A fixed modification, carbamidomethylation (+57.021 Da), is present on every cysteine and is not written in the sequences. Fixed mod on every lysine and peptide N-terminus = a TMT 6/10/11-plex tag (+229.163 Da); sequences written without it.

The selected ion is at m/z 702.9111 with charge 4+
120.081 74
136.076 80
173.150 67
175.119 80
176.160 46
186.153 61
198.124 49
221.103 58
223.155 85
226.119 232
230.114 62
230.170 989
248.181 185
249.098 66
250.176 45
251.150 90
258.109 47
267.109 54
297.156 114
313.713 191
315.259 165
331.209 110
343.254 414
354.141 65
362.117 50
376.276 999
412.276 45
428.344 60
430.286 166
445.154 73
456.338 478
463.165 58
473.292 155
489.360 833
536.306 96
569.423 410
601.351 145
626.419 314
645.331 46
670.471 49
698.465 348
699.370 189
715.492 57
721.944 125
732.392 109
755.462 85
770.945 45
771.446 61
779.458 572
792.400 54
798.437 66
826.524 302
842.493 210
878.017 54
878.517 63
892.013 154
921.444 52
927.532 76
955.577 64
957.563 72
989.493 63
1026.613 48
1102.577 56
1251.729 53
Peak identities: y1 +K at 376.276 | y2 +L at 489.360 | y3 +H at 626.419 | y3²⁺ at 313.713 | y4 +E at 755.462 | y5 +S at 842.493 | y6 +L at 955.577 | y7 +A at 1026.613 | y9 +PQ at 1251.729 | b1 +L at 343.254 | b2 +I at 456.338 | b3 +L at 569.423 | b4 +E at 698.465 | b5 +Q at 826.524 | b6 +M at 957.563 | b8²⁺ +QK at 721.944 | b9²⁺ +D at 779.458 | b11²⁺ +PQ at 892.013 | b12²⁺ +A at 927.532 | b9-NH3²⁺ at 770.945 | a1 at 315.259 | a2 at 428.344 | a4 at 670.471 | int(PQ-CO) at 198.124 | int(HL-CO) at 223.155 | int(PQ) at 226.119 | int(EQ-CO) at 230.114 | int(EH-H2O) at 249.098 | int(HL) at 251.150 | int(EQ) at 258.109 | int(EH) at 267.109 | int(PQA) at 297.156 | int(SEH) at 354.141 | int(KD) at 473.292 | int(QKD) at 601.351 | int(MQKD) at 732.392 | whole tag at 230.170 | b9-NH3²⁺ 13C at 771.446
Candidate: LILEQMQKDPQALSEHLK
Assignment confidence: firm
Precursor error: -1.2 ppm | Intensity explained: 81% | Backbone bonds with an ion: 15 of 17 | Species: Mus musculus | Measured neutral mass: 2807.615 Da

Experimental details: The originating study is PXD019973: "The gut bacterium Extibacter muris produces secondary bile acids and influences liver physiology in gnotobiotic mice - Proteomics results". Sample species: Mus musculus. Experimental condition: material: liver. Digest: trypsin. These spectra were measured on Q Exactive HF.